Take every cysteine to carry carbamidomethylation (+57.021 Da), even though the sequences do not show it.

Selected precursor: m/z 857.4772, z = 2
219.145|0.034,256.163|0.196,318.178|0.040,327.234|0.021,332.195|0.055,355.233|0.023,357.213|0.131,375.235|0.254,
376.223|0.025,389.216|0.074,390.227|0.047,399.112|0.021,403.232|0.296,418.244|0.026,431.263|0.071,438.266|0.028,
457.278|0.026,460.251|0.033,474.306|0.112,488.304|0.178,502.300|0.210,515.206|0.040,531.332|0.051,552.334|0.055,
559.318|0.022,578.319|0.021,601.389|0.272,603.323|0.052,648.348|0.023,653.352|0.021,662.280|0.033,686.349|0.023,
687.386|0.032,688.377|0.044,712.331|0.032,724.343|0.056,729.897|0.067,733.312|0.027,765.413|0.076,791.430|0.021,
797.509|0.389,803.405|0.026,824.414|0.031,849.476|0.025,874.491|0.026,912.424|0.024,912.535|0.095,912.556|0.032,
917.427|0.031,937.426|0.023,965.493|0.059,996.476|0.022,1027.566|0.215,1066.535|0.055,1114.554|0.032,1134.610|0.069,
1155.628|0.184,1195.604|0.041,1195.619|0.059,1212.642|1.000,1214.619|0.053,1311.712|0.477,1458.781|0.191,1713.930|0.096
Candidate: FIAAVIPDISAPGSSIR (more likely than not, 70%)
Measured neutral mass: 1712.940 Da
Annotated peaks:
| m/z | ion |
|---|---|
| 256.163 | int. IAA |
| 332.195 | b3 |
| 355.233 | int. IAAV |
| 375.235 | y3 |
| 403.232 | b4 |
| 474.306 | a5 |
| 502.300 | b5 |
| 687.386 | y7 |
| 1027.566 | b10 |
| 1195.619 | y12-NH3 |
| 1212.642 | y12 |
| 1311.712 | y13 |

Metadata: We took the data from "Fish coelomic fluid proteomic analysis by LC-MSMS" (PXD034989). The peptides come from proteins digested with trypsin. The mass spectrometer used for acquisition was timsTOF Pro.